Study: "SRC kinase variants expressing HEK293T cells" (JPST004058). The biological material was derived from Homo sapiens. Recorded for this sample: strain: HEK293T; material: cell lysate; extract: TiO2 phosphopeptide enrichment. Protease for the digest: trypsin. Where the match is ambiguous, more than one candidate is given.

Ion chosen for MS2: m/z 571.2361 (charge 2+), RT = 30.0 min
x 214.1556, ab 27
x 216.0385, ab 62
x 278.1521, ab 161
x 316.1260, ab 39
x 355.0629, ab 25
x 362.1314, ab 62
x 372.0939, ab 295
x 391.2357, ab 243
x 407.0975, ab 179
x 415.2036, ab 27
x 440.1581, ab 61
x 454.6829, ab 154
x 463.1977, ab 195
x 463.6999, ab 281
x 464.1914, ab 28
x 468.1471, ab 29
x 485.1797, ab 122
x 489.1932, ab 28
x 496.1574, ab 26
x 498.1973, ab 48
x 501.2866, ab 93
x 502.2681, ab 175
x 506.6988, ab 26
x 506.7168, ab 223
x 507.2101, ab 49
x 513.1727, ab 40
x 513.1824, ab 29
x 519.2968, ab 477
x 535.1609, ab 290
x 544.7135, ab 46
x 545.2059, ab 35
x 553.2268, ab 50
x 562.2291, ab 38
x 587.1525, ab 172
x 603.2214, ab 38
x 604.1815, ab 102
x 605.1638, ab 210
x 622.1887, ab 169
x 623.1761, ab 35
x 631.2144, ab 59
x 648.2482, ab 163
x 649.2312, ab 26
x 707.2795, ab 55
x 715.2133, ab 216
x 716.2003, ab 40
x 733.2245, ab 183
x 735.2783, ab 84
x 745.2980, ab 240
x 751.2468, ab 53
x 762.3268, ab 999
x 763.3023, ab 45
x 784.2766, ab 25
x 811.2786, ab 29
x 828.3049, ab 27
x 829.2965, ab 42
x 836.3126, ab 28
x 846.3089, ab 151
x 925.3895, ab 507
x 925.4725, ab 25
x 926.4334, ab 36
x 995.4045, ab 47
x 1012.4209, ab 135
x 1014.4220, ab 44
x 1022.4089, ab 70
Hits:
1) ESYY(ph)QLMK (prob. 99%)
Mods: phosphorylation on Y4 | Formula: C48H73N10O18PS | Intensity explained: 72% | Cleavages seen: 6 of 7 | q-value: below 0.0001
Fragment assignments:
278.1521 y2
362.1314 b3-H2O
372.0939 internal-Y(ph)Q
391.2357 y3
407.0975 internal-YY(ph)
454.6829 y6-NH3 2+
463.1977 y6 2+
485.1797 internal-Y(ph)QL
498.1973 y7-NH3 2+
501.2866 y4-H2O
502.2681 y4-NH3
506.7168 y7 2+
519.2968 y4
535.1609 internal-YY(ph)Q
562.2291 prec-H2O 2+
605.1638 b4-H2O
622.1887 internal-SYY(ph)Q
623.1761 b4
648.2482 internal-YY(ph)QL
733.2245 b5-H2O
745.2980 y5-NH3
762.3268 y5
846.3089 b6-H2O
925.3895 y6
995.4045 y7-NH3
1012.4209 y7